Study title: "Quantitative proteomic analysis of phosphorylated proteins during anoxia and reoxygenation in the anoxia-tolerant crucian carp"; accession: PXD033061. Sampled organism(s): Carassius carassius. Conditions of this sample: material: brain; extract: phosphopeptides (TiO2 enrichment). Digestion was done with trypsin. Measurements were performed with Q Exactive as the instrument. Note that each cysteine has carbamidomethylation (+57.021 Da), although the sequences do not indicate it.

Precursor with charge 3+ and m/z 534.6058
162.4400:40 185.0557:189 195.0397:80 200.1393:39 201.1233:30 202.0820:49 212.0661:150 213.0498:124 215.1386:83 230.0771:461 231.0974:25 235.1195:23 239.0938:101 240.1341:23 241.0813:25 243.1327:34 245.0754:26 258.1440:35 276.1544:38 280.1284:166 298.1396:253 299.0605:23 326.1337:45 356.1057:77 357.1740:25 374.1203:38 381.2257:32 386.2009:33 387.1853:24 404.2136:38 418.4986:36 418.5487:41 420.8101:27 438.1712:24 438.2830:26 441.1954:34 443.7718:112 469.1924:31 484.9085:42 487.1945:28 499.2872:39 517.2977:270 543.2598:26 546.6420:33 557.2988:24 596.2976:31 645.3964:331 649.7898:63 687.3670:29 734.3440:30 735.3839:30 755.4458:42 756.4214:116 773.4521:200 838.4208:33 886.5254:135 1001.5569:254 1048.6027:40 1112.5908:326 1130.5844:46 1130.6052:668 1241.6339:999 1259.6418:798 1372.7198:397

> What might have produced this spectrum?
DNIEEDLQKLQEK
Probability correct: 0.99

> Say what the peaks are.
276.1544 [y2+], 404.2136 [y3+], 517.2977 [y4+], 645.3964 [y5+], 773.4521 [y6+], 886.5254 [y7+], 443.7718 [y7++], 1001.5569 [y8+], 1130.6052 [y9+], 1259.6418 [y10+], 1372.7198 [y11+], 230.0771 [b2+], 543.2598 [b9++], 258.1440 [y2-H2O+], 386.2009 [y3-H2O+], 387.1853 [y3-NH3+], 499.2872 [y4-H2O+], 755.4458 [y6-H2O+], 756.4214 [y6-NH3+], 1112.5908 [y9-H2O+], 557.2988 [y9-NH3++], 1241.6339 [y10-H2O+], 735.3839 [y12-NH3++], 212.0661 [b2-H2O+], 213.0498 [b2-NH3+], 326.1337 [b3-NH3+], 202.0820 [a2+], 215.1386 [int(IE-CO)], 243.1327 [int(IE)], 245.0754 [int(ED)], 356.1057 [int(EED-H2O)], 357.1740 [int(NIE)], 374.1203 [int(EED)]

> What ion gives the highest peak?
The annotation at m/z 1241.6339 is y10-H2O+, which stands for the last 10 residues (EEDLQKLQEK), charge 1+ after loss of water.

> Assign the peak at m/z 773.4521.
The ion y6+ accounts for m/z 773.4521: the last 6 residues (QKLQEK), charge 1+.

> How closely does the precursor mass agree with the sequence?
The calculated m/z equals 534.6054; accordingly, the error equals +0.7 ppm.